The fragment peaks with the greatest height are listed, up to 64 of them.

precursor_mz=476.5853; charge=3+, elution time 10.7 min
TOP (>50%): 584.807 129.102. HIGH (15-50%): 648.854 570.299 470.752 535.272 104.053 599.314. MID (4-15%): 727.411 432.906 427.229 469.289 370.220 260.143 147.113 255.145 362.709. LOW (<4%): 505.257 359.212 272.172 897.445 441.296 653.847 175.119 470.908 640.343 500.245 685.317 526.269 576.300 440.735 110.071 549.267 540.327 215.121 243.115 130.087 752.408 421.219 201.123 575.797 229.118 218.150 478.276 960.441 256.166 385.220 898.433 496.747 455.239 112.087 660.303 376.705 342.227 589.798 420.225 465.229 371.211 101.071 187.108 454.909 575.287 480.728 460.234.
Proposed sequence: MKVEVRDPSNPR (prob. 99%)
Modifications: none; Elemental formula: C59H102N20O19S; Calculated mass: 1426.7351 Da; Precursor mass error: -0.7 ppm; Intensity explained: 61%; Backbone bonds with an ion: 8 of 11; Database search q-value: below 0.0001; Taxon: Akkermansia muciniphila
Peak identities:
- 175.119: y1
- 272.172: y2
- 570.299: y5
- 421.219: y7 2+
- 470.752: y8 2+
- 535.272: y9 2+
- 584.807: y10 2+
- 648.854: y11 2+
- 432.906: y11 3+
- 260.143: b2
- 359.212: b3
- 255.145: y2-NH3
- 455.239: y4-H2O
- 526.269: y9-H2O 2+
- 575.797: y10-H2O 2+
- 640.343: y11-NH3 2+
- 243.115: b2-NH3
- 470.908: parent-NH3 3+
- 201.123: internal VE-CO
- 229.118: internal VE
- 385.220: internal EVR
- 500.245: internal EVRD
- 104.053: Imm-M
- 112.087: Imm-R-NH3
- 576.300: y10-H2O 2+ iso1

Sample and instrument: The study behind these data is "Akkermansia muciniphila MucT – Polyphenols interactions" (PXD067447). Species sampled: Akkermansia muciniphila ATCC BAA-835. Sample details: strain: MucT (ATCC BAA-835); material: cells; medium: basal medium; treatment: vehicle control; time: 12 h. The proteins had been digested by trypsin. Instrument used: Orbitrap Exploris 480. Fragmentation used: HCD.